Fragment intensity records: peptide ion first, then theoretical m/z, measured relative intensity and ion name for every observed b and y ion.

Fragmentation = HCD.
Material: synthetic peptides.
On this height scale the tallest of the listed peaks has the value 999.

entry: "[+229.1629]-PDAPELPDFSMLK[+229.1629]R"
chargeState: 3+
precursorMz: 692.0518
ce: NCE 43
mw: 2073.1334
peaks:
- [442.250, 999, "b2"]
- [505.805, 619, "y6^2"]
- [513.287, 529, "b3"]
- [739.382, 470, "b5"]
- [175.119, 340, "y1"]
- [1222.682, 200, "y8"]
- [852.466, 190, "b6"]
- [611.844, 160, "y8^2"]
- [1010.602, 150, "y6"]
- [781.434, 110, "y11^2"]
- [668.386, 70, "y9^2"]
- [1064.546, 70, "b8"]
- [610.340, 50, "b4"]
- [816.953, 50, "y12^2"]
- [863.533, 50, "y5"]
- [532.377, 30, "y2"]
- [645.461, 30, "y3"]
- [776.501, 30, "y4"]
- [1125.629, 30, "y7"]
- [1561.861, 30, "y11"]
- [388.754, 20, "y4^2"]
- [432.270, 20, "y5^2"]
- [1335.766, 20, "y9"]
- [266.692, 10, "y2^2"]
- [323.234, 10, "y3^2"]
- [327.223, 10, "b1"]
- [1464.808, 10, "y10"]

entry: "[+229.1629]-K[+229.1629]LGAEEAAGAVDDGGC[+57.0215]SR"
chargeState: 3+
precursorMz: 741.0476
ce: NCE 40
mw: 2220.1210
peaks:
- [536.225, 999, "y5"]
- [543.832, 839, "b6^2"]
- [651.252, 500, "y6"]
- [579.350, 480, "b7^2"]
- [643.379, 430, "b9^2"]
- [479.310, 420, "b5^2"]
- [614.869, 260, "b8^2"]
- [175.119, 210, "y1"]
- [766.278, 190, "y7"]
- [678.898, 130, "b10^2"]
- [993.405, 130, "y10"]
- [379.270, 120, "b3^2"]
- [414.789, 110, "b4^2"]
- [587.428, 90, "b1"]
- [1064.443, 90, "y11"]
- [1086.656, 90, "b6"]
- [294.218, 80, "b1^2"]
- [865.347, 70, "y8"]
- [957.613, 60, "b5"]
- [1135.480, 60, "y12"]
- [262.151, 50, "y2"]
- [350.760, 40, "b2^2"]
- [785.946, 40, "b12^2"]
- [828.571, 40, "b4"]
- [1157.693, 40, "b7"]
- [479.203, 30, "y4"]
- [757.534, 30, "b3"]
- [1264.522, 30, "y13"]
- [1285.752, 30, "b9"]
- [1521.623, 30, "y16"]
- [422.182, 20, "y3"]
- [700.512, 20, "b2"]
- [843.459, 20, "b13^2"]
- [1228.730, 20, "b8"]
- [1634.708, 20, "y17"]

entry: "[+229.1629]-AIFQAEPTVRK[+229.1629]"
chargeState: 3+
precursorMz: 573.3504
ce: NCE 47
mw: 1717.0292
peaks:
- [414.291, 999, "b2"]
- [301.207, 989, "b1"]
- [561.360, 629, "b3"]
- [376.276, 519, "y1"]
- [689.418, 500, "b4"]
- [415.276, 410, "y5^2"]
- [829.546, 250, "y5"]
- [760.456, 170, "b5"]
- [889.498, 110, "b6"]
- [1029.625, 90, "y7"]
- [652.880, 70, "y9^2"]
- [1304.752, 60, "y9"]
- [1157.684, 40, "y8"]
- [316.226, 30, "y3^2"]
- [532.377, 30, "y2"]
- [709.422, 30, "y10^2"]
- [958.588, 30, "y6"]
- [631.445, 20, "y3"]

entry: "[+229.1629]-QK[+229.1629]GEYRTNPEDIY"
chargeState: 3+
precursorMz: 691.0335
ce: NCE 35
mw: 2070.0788
peaks:
- [888.968, 999, "b11^2"]
- [182.081, 214, "y1"]
- [451.279, 143, "b4^2"]
- [718.407, 143, "b8^2"]
- [831.454, 143, "b10^2"]
- [295.165, 71, "y2"]
- [532.811, 71, "b5^2"]
- [857.436, 71, "y12^2"]
- [945.510, 71, "b12^2"]
- [610.861, 36, "b6^2"]

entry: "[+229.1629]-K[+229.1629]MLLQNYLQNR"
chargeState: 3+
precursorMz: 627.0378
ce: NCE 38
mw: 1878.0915
peaks:
- [416.280, 999, "b3^2"]
- [593.873, 919, "b6^2"]
- [359.738, 749, "b2^2"]
- [536.851, 679, "b5^2"]
- [175.119, 519, "y1"]
- [472.822, 500, "b4^2"]
- [675.404, 400, "b7^2"]
- [807.411, 400, "y6"]
- [935.469, 350, "y7"]
- [294.218, 310, "b1^2"]
- [1048.553, 270, "y8"]
- [530.305, 210, "y4"]
- [693.368, 200, "y5"]
- [417.220, 160, "y3"]
- [1161.637, 140, "y9"]
- [587.428, 130, "b1"]
- [831.553, 130, "b3"]
- [731.946, 110, "b8^2"]
- [718.469, 100, "b2"]
- [1292.678, 90, "y10"]
- [289.162, 80, "y2"]
- [944.637, 60, "b4"]
- [1186.738, 60, "b6"]
- [795.976, 50, "b9^2"]

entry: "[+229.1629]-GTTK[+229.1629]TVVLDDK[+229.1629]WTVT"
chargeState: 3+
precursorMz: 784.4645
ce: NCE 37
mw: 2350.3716
peaks:
- [523.834, 999, "b6^2"]
- [744.937, 869, "b10^2"]
- [573.368, 789, "b7^2"]
- [687.424, 739, "b9^2"]
- [474.300, 639, "b5^2"]
- [863.519, 360, "y5"]
- [629.910, 300, "b8^2"]
- [978.546, 250, "y6"]
- [423.776, 240, "b4^2"]
- [1206.657, 190, "y8"]
- [1093.573, 150, "y7"]
- [923.566, 140, "b11^2"]
- [388.239, 130, "b2"]
- [1305.725, 100, "y9"]
- [287.192, 90, "b1"]
- [1046.661, 90, "b6"]
- [489.287, 80, "b3"]
- [947.593, 80, "b5"]
- [1145.729, 70, "b7"]
- [1258.813, 70, "b8"]
- [1373.840, 70, "b9"]
- [1016.606, 60, "b12^2"]
- [1488.867, 60, "b10"]
- [1033.101, 50, "y14^2"]
- [120.066, 40, "y1"]
- [1404.794, 40, "y10"]
- [219.134, 30, "y2"]

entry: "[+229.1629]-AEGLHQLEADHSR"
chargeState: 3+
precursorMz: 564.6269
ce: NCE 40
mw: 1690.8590
peaks:
- [600.355, 999, "b4"]
- [487.271, 719, "b3"]
- [399.210, 639, "y3"]
- [827.401, 260, "y7"]
- [714.317, 230, "y6"]
- [369.211, 210, "b5^2"]
- [175.119, 200, "y1"]
- [433.240, 190, "b6^2"]
- [585.274, 170, "y5"]
- [430.250, 160, "b2"]
- [737.414, 160, "b5"]
- [955.459, 110, "y8"]
- [262.151, 80, "y2"]
- [301.207, 70, "b1"]
- [514.237, 50, "y4"]
- [554.303, 20, "b8^2"]
- [546.763, 10, "y9^2"]
- [1092.518, 10, "y9"]

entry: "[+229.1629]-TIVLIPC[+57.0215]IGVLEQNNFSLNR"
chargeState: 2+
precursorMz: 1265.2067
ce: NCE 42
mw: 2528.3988
peaks:
- [543.370, 999, "b3"]
- [444.302, 749, "b2"]
- [331.218, 549, "b1"]
- [656.454, 490, "b4"]
- [175.119, 70, "y1"]
- [769.539, 70, "b5"]
- [992.491, 40, "y8"]
- [489.278, 30, "y4"]
- [636.346, 30, "y5"]
- [750.389, 30, "y6"]
- [1760.875, 30, "y15"]
- [289.162, 20, "y2"]
- [402.246, 20, "y3"]
- [1390.707, 20, "y12"]
- [864.432, 10, "y7"]
- [1121.533, 10, "y9"]
- [1234.617, 10, "y10"]